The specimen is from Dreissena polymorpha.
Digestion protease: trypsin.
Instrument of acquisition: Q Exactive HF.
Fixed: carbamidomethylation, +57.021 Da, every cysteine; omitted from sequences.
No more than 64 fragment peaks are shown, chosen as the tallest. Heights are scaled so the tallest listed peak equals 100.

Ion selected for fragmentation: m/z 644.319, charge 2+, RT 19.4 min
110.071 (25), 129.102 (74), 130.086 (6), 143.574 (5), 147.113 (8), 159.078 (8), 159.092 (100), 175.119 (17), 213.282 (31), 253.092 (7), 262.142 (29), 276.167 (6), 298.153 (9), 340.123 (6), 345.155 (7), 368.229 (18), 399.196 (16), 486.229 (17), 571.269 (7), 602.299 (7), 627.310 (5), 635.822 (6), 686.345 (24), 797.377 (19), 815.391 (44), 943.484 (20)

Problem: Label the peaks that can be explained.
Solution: 110.071 imm H, 129.102 y1-H2O, 130.086 y1-NH3, 147.113 y1, 159.078 b2, 159.092 imm W, 253.092 HD internal, 262.142 y2, 340.123 SHD internal, 345.155 b3, 399.196 y3, 486.229 y4, 571.269 b10++, 602.299 b5, 686.345 y6, 797.377 y7-H2O, 815.391 y7, 943.484 y8

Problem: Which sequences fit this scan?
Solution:
* TGWKESISHDK, probability 99%